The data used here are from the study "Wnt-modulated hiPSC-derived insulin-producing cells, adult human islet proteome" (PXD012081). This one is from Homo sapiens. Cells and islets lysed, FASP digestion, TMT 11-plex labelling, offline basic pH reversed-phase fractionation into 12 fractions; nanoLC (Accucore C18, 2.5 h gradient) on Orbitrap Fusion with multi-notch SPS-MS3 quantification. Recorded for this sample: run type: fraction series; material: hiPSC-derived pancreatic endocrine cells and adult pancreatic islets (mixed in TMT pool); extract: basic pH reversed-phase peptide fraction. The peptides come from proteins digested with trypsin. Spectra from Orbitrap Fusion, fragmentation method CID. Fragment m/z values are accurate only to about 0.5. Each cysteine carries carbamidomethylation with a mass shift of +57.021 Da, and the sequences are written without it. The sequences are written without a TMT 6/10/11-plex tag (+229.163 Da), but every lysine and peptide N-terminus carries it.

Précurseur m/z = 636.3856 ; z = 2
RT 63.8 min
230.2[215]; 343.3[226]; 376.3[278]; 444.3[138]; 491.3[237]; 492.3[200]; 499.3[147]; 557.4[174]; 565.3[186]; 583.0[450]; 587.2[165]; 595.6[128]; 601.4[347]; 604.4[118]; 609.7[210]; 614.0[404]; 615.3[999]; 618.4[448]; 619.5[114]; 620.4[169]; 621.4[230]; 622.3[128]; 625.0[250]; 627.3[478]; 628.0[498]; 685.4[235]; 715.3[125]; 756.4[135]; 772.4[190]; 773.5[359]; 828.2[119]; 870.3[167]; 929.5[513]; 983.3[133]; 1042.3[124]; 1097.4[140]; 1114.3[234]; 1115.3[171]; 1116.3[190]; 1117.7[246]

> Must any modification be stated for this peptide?
None to report.

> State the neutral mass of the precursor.
1270.757 Da, calculated as (m/z − 1.00728) × 2.

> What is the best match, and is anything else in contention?
LTIQANLNR (confident, 99%)

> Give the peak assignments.
343.3	b1
444.3	b2
499.3	y4-NH3
557.4	b3
587.2	y5
627.3	p-H2O^2
685.4	b4
715.3	y6
756.4	b5
828.2	y7
870.3	b6
929.5	y8

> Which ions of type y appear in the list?
y5, y6, y7 and y8.

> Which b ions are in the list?
b1, b2, b3, b4, b5 and b6.